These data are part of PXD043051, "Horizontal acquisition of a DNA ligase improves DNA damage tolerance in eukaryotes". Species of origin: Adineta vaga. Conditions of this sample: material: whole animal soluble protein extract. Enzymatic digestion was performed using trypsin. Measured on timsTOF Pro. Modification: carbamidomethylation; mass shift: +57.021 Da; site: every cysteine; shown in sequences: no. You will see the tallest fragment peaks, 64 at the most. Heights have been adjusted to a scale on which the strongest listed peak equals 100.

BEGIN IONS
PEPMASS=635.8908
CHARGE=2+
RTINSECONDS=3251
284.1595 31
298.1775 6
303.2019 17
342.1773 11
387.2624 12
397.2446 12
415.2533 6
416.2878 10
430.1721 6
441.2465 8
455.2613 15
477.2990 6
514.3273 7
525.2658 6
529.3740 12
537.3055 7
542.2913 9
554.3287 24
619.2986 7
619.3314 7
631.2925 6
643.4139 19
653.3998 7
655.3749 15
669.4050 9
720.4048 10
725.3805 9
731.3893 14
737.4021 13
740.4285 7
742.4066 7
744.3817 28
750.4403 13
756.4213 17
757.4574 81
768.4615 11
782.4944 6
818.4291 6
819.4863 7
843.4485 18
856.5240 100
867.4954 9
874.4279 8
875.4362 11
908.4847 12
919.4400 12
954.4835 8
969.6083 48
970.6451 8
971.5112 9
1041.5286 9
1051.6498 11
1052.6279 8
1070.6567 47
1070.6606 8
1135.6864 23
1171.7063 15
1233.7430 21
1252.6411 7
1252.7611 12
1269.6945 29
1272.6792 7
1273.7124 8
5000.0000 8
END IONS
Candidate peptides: {"VTTLVNNIIVGK": 0.99}
Molecular formula: C57H103N15O17
Calculated mass: 1269.7656 Da
Precursor mass error: +1.1 ppm
Bond coverage: 9 of 11
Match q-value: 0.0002
Measured neutral mass: 1269.767 Da
Residues the ladder does not order: V10-K12
Peak labels:
y8+	856.52
y7+	757.46
y9+	969.61
y10+	1070.66
b3-H2O+	284.16
y6+	643.41
y3+	303.20
internal-NNII	455.26
y11+	1171.71
b4-H2O+	397.24
y5+	529.37
a4+	387.26
internal-NNI	342.18
y4+	416.29
b7-NH3+	725.38
internal-LVNN	441.25
b5+	514.33
y7-NH3+	740.43
b7+	742.41
b4+	415.25